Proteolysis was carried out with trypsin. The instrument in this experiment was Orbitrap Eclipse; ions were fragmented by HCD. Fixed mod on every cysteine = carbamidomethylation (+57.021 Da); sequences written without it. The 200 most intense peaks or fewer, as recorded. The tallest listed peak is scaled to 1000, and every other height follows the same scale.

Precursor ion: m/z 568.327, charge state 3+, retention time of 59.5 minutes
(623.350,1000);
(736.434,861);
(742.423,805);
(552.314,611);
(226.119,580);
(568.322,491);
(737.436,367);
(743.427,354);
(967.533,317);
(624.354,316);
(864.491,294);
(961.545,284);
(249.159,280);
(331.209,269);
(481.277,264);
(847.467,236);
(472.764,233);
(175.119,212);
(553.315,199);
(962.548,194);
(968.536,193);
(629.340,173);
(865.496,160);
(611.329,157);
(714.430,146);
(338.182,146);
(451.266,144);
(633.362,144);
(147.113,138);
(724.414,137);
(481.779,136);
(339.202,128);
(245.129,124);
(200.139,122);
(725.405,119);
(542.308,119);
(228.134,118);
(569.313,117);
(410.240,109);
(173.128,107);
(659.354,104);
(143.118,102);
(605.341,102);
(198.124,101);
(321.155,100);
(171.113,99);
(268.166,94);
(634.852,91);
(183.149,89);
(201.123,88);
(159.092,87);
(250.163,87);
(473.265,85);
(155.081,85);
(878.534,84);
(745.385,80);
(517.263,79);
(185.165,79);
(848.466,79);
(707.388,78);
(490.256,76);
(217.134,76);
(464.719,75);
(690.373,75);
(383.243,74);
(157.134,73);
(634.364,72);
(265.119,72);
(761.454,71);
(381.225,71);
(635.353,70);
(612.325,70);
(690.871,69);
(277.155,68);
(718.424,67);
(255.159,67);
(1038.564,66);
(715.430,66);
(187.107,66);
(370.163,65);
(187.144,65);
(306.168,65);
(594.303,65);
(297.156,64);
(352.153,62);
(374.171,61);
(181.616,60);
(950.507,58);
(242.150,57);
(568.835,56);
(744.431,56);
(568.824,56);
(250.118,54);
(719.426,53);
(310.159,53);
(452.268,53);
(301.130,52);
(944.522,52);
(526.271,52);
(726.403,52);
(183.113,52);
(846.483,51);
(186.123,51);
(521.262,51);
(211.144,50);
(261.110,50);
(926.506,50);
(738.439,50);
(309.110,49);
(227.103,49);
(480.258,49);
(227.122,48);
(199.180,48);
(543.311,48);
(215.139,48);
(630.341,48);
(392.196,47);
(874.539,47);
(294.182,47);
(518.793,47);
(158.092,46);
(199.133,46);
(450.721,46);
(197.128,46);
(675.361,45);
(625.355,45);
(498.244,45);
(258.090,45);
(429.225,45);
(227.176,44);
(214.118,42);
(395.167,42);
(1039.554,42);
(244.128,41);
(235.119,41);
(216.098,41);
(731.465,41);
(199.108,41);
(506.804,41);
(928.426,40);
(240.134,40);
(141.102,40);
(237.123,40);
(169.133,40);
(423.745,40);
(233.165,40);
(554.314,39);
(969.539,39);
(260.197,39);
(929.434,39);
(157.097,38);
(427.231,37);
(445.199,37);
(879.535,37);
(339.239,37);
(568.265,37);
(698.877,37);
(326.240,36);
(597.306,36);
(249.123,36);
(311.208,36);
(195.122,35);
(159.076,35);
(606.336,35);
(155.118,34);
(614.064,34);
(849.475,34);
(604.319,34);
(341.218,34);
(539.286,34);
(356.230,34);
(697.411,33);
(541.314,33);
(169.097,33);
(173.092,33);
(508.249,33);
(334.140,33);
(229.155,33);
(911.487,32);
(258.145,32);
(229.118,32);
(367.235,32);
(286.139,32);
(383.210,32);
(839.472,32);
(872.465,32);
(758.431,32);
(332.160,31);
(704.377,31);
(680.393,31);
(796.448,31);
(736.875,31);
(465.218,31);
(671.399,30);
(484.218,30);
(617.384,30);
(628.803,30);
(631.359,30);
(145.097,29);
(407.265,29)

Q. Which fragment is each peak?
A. y1 +R (175.12); y2 +Y (338.18); y3 +L (451.27); y4 +T (552.31); y5 +A (623.35); y6 +L (736.43); y7 +Q (864.49); y8 +P (961.55); y8^2 (481.28); b2^2 +KW (158.09); b3 +N (429.23); b4 +L (542.31); b5 +S (629.34); b6 +L (742.42); b7 +P (839.47); b8 +Q (967.53); y2-NH3 (321.16); y5-H2O (605.34); y6-H2O (718.42); y7-H2O (846.48); y7-NH3 (847.47); y7-H2O^2 (423.75); y8-NH3 (944.52); y8-NH3^2 (472.76); b5-H2O (611.33); b5-H2O^2 (306.17); b6-H2O (724.41); b8-NH3 (950.51); a6 (714.43); precursor^3 (568.32); internal-AT-CO (145.10); internal-AT-H2O (155.08); internal-AT (173.09); internal-LS-CO (173.13); internal-LS-H2O (183.11); internal-LP-CO (183.15); internal-TL-CO (187.14); internal-TL-H2O (197.13); internal-PQ-CO (198.12); internal-NL-CO (200.14); internal-LS (201.12); internal-LP (211.14); internal-TL (215.14); internal-PQ (226.12); internal-NL (228.13); internal-QL (242.15); internal-LY-CO (249.16); internal-LY (277.16); internal-WN (301.13); internal-LPQ (339.20); internal-PQLA (410.24); imm W (159.09); internal-PQ M+1 (227.12); internal-LY-CO M+1 (250.16); y3 M+1 (452.27); y8-NH3^2 M+1 (473.27); y8^2 M+1 (481.78); b4 M+1 (543.31); y4 M+1 (553.32); y4 M+2 (554.31); y5 M+1 (624.35); y5 M+2 (625.36); b5 M+1 (630.34); a6 M+1 (715.43); y6-H2O M+1 (719.43); y6 M+1 (737.44); y6 M+2 (738.44); b6 M+1 (743.43); b6 M+2 (744.43); y7-NH3 M+1 (848.47); y7-NH3 M+2 (849.48); y7 M+1 (865.50); y8 M+1 (962.55); b8 M+1 (968.54); b8 M+2 (969.54)

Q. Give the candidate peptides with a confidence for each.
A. KWNLSLPQLATLYR, 0.99